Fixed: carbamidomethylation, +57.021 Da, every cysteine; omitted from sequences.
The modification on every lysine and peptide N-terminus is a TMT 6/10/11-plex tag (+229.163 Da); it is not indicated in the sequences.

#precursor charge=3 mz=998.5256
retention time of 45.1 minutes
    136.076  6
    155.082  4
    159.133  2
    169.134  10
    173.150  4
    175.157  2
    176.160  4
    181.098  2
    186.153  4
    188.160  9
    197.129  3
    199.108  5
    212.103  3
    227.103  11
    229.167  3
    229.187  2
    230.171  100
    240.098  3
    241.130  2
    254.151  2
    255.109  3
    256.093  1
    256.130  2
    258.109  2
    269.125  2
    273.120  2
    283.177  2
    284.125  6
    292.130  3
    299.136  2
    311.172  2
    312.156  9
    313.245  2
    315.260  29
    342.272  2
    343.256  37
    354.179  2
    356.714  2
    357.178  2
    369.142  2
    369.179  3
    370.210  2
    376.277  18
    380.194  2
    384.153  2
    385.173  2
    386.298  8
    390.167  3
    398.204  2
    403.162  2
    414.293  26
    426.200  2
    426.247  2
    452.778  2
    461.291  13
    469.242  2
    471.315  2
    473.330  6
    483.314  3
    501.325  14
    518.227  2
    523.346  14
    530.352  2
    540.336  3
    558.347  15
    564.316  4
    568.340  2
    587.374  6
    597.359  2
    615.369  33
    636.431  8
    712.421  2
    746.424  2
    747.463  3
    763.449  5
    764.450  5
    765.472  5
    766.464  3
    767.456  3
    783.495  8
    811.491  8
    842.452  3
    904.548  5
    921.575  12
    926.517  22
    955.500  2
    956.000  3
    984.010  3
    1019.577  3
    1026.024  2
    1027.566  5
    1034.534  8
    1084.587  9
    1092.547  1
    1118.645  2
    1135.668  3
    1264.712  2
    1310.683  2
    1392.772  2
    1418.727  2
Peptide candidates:
1. LASGGPVDTGPEYQQEVDRELFK (confident)
Chemical formula: C127[13C]8H211N31[15N]2O43
Explained intensity: 85%
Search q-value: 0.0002
Source protein: ATP synthase peripheral stalk subunit F6, mitochondrial (Atp5pf, P21571)
Order taken from the database: P11-E12, Y13-Q14, V17-D18
Assignments: imm. Y = 136.076, internal GP = 155.082, internal PV-28 = 169.134, internal PV = 197.129, internal PE-28 = 199.108, internal GGP = 212.103, internal PE = 227.103, intact tag = 230.171, internal QE-18 = 240.098, internal GPV = 254.151, internal TGP = 256.130, internal QE = 258.109, internal ASGG = 273.120, internal GPE = 284.125, internal YQ = 292.130, internal SGGP = 299.136, internal GGPV = 311.172, internal PVD = 312.156, a1 = 315.260, b1 = 343.256, internal QEV = 357.178, internal GPVD = 369.179, y1 = 376.277, internal TGPE = 385.173, a2 = 386.298, internal PEY = 390.167, b2 = 414.293, y5-17(2+) = 452.778, y5(2+) = 461.291, a3 = 473.330, b3-18 = 483.314, b3 = 501.325, internal PEYQ = 518.227, y2 = 523.346, a4 = 530.352, b4-18 = 540.336, b4 = 558.347, y7(2+) = 568.340, a5 = 587.374, b5-18 = 597.359, b5 = 615.369, y3 = 636.431, b6 = 712.421, y4-18 = 747.463, y4 = 765.472, a7 = 783.495, b7 = 811.491, y11(2+) = 842.452, y5-17 = 904.548, y5 = 921.575, b8 = 926.517, y13(2+) = 955.500, y13(2+)+i = 956.000, y14(2+) = 984.010, y6-17 = 1019.577, y15-17(2+) = 1026.024, b9 = 1027.566, y15(2+) = 1034.534, b10 = 1084.587, y7-17 = 1118.645, y7 = 1135.668, y8 = 1264.712, b12 = 1310.683, y9 = 1392.772

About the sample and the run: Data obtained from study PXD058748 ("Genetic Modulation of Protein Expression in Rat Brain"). The biological source of the sample is Rattus norvegicus. Sample conditions: material: whole brain. Proteolysis: trypsin. Instrument: Orbitrap Fusion, HCD.